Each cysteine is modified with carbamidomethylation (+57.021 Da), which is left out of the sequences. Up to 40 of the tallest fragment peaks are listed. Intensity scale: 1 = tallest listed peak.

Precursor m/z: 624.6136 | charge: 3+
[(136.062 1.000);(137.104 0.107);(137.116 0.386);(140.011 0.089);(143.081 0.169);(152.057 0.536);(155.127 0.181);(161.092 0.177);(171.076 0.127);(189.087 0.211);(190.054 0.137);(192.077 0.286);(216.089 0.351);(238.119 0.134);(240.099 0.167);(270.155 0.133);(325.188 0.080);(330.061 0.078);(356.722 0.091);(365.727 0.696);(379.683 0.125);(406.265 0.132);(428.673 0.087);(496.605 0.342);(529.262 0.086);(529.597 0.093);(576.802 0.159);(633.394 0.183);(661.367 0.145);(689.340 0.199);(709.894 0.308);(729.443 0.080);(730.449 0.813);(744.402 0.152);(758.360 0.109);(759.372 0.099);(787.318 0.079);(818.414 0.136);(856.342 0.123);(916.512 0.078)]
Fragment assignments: 730.449 (y7), 365.727 (y7++), 137.116 (y1-H2O), 709.894 (y14-H3PO4++), 189.087 (b2), 633.394 (y6), 155.127 (y1), 161.092 (a2), 661.367 (y13-H3PO4++), 270.155 (y2), 406.265 (y3), 171.076 (b2-H2O), 356.722 (y7-H2O++), 325.188 (int PGAV), 916.512 (y9)
Plausible peptides:
- STS(+79.97)PAS(+79.97)EK(+8.01)ADPGAVK(+8.01)DK(+8.01) | very likely, 85%
- S(+79.97)TSPAS(+79.97)EK(+8.01)ADPGAVK(+8.01)DK(+8.01) | long shot, 5%
Positional isomers that this scan does not fully resolve.
Elemental formula: C52[13C]18H120N14[15N]6O34P2
Theoretical neutral mass: 1870.8177 Da
Matched intensity: 43%
Protein match: MYND-type zinc finger-containing chromatin reader ZMYND8 (ZMYND8, Q9ULU4)
Precursor neutral mass: 1870.819 Da
Order taken from the database: S1-T2, S3-K8, A9-D10, G12-V14

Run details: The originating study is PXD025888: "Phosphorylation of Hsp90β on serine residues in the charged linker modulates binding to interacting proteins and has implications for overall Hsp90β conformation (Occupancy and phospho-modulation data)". The sample originates from Homo sapiens. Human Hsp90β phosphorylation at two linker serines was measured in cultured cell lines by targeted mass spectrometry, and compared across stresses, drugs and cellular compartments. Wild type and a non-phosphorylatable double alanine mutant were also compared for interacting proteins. For these measurements the instrument was Orbitrap Fusion.